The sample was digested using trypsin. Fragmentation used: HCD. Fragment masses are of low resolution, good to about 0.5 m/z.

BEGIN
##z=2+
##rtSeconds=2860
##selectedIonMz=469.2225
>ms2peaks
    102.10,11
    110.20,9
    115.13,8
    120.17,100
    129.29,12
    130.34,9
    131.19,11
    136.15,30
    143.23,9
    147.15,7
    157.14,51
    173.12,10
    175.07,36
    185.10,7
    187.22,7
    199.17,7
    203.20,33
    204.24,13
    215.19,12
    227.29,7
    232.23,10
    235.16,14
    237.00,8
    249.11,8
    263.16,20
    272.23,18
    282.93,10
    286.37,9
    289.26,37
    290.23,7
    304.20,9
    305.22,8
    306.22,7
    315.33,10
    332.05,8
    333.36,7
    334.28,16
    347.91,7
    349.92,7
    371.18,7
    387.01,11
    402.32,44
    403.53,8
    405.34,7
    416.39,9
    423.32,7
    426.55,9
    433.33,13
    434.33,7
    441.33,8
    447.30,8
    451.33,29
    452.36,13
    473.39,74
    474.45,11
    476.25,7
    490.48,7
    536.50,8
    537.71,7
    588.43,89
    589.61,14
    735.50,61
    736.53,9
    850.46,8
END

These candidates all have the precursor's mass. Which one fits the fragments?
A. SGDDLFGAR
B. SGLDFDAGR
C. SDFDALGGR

It's C: SDFDALGGR.

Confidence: very strong
Fragment annotation: 120.17: immonium F, 157.14: y1-H2O+, 175.07: a2+ or y1+, 185.10: b2-H2O+, 203.20: b2+, 215.19: y2-NH3+, 232.23: y2+, 272.23: y3-NH3+, 289.26: y3+, 402.32: y4+, 447.30: b4-H2O+, 473.39: y5+, 474.45: y5+ M+1, 588.43: y6+, 589.61: y6+ M+1, 735.50: y7+, 736.53: y7+ M+1, 850.46: y8+